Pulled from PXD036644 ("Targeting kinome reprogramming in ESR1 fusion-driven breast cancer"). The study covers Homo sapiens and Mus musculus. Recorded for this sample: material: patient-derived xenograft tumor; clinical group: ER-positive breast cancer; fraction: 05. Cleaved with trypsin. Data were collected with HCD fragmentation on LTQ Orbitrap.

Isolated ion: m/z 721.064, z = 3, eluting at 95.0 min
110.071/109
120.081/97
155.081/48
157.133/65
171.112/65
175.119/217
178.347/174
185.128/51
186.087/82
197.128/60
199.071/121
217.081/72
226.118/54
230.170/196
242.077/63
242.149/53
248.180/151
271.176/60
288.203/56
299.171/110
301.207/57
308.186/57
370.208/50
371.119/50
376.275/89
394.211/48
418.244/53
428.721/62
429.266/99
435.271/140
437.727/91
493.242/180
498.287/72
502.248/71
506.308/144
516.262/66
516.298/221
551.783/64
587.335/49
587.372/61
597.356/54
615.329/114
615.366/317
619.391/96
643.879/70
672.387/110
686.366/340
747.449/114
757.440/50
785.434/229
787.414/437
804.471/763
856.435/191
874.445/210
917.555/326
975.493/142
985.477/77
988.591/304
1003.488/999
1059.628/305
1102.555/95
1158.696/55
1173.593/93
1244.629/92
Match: [TMT6plex]-AQSVGDSEVAAIGQLAFLR (confidence 0.99)
Modified residues: a TMT 6/10/11-plex tag on the N-terminus | Molecular formula: C92[13C]4H158N25[15N]O30 | Theoretical neutral mass: 2160.1742 Da | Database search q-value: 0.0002 | Source protein: F-box/LRR-repeat protein 18 (FBXL18, Q96ME1) | Location: 516-534 | Precursor neutral mass: 2160.170 Da | Order not fixed by the main ion series: none
What each peak is:
mz,ion
1003.488,b8
804.471,y7
787.414,b6
917.555,y8
615.366,b4
1059.628,y10
988.591,y9
516.298,b3
175.119,y1
874.445,b7
230.170,cleaved tag
856.435,b7-H2O
506.308,y4
975.493,a8
435.271,y3
199.071,int SE-H2O
747.449,y6
672.387,b5
299.171,int IGQ
429.266,b2
120.081,immonium F
619.391,y5
1102.555,b9
1173.593,b10
1244.629,b11
186.087,int GQ
985.477,b8-H2O
217.081,int SE
498.287,b3-H2O
171.112,int VA
157.133,int AI-CO
587.372,a4
271.176,y2-NH3
301.207,b1
288.203,y2
1158.696,y11
597.356,b4-H2O
418.244,y3-NH3
242.149,int QL
185.128,int AI
370.208,int AIGQ